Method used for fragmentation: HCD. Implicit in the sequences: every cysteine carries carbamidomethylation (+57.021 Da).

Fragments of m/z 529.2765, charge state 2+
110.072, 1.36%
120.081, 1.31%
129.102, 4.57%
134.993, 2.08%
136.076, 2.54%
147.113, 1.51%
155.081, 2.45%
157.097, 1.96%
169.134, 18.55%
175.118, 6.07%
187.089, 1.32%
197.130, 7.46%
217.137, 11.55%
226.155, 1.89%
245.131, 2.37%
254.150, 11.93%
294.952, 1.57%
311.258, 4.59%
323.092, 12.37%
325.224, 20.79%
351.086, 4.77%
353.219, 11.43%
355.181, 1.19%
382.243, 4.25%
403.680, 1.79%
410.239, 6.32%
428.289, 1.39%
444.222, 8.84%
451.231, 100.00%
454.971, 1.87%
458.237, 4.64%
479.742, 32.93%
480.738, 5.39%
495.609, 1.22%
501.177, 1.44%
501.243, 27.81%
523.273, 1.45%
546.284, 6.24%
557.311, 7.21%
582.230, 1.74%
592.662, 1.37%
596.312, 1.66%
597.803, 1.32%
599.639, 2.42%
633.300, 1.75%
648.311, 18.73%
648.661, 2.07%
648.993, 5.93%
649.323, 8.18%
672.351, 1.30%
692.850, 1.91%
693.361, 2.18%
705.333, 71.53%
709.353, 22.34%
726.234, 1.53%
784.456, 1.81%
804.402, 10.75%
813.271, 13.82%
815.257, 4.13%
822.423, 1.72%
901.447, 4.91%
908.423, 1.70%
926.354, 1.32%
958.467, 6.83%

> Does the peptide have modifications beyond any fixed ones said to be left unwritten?
No.

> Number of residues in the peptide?
Length: 11 residues.

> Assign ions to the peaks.
y1 +R (175.118), y4 +PGD (444.222), y5 +G (501.243), y6 +F (648.311), y7 +G (705.333), y8 +V (804.402), y9 +P (901.447), y9^2 (451.231), y10 +G (958.467), y10^2 (479.742), b2 +VG (157.097), b3 +P (254.150), b4 +V (353.219), b5 +G (410.239), b6 +F (557.311), b7-H2O (596.312), a2 (129.102), a3 (226.155), a4 (325.224), a5 (382.243), GP internal (155.081), PV-CO internal (169.134), PV internal (197.130), PVGFG internal (458.237), imm F (120.081)

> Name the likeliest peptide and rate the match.
* VGPVGFGPGDR	firm

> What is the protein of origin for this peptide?
RNA-binding protein 42 (RBM42, Q9BTD8), residues 120 to 130.

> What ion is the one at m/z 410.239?
m/z: 410.239 | Ion: b5 | Description: the first 5 residues (VGPVG), charge 1+

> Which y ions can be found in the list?
y1, y4, y5, y6, y7, y8, y9 and y10.

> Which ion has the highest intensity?
m/z 451.231 represents y9^2, namely the last 9 residues (PVGFGPGDR), charge 2+.